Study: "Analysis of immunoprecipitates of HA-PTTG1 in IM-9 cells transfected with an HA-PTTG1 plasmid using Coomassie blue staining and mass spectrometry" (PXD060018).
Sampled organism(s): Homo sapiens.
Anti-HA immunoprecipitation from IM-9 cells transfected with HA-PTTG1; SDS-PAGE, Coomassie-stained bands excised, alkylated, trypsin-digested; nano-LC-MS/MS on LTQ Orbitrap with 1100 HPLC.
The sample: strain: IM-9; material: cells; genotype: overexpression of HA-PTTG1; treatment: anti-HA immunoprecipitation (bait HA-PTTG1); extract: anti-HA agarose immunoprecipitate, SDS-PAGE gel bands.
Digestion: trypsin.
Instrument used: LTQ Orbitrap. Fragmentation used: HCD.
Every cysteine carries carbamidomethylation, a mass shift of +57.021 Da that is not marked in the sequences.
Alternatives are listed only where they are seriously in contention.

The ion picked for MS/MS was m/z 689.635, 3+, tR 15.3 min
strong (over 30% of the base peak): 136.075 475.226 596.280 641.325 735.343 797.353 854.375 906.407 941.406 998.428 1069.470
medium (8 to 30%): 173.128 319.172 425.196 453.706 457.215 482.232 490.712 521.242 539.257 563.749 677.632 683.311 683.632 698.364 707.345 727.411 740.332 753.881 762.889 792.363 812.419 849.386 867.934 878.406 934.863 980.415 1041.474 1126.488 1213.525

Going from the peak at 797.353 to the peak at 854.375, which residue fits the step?
The residue mass of glycine (G) is 57.021, which matches the gap of 57.022.

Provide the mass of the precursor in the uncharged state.
With 1.00728 as the proton mass, (m/z − 1.00728) × 3 = 2065.883 Da.

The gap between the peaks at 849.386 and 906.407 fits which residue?
Subtraction gives 57.021, which matches the residue mass of glycine (G) (57.021).

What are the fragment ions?
y3 +GSR: 319.172
y4 +Y: 482.232
y5 +G: 539.257
y6 +G: 596.280
y7 +S: 683.311
y8 +G: 740.332
y9 +G: 797.353
y10 +G: 854.375
y11 +S: 941.406
y12 +G: 998.428
b5: 475.226
b7 +PY: 735.343
b8 +G: 792.363
b9 +G: 849.386
b9²⁺: 425.196
b10 +G: 906.407
b10²⁺: 453.706
b11 +Y: 1069.470
b12 +G: 1126.488
b12²⁺: 563.749
b13 +S: 1213.525
y5-H2O: 521.242
y12-H2O: 980.415
y12-H2O²⁺: 490.712
b5-H2O: 457.215
a7: 707.345
a10: 878.406
a11: 1041.474
prec-H2O³⁺: 683.632
immonium Y: 136.075

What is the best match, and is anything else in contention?
RSSGSPYGGGYGSGGGSGGYGSR 0.99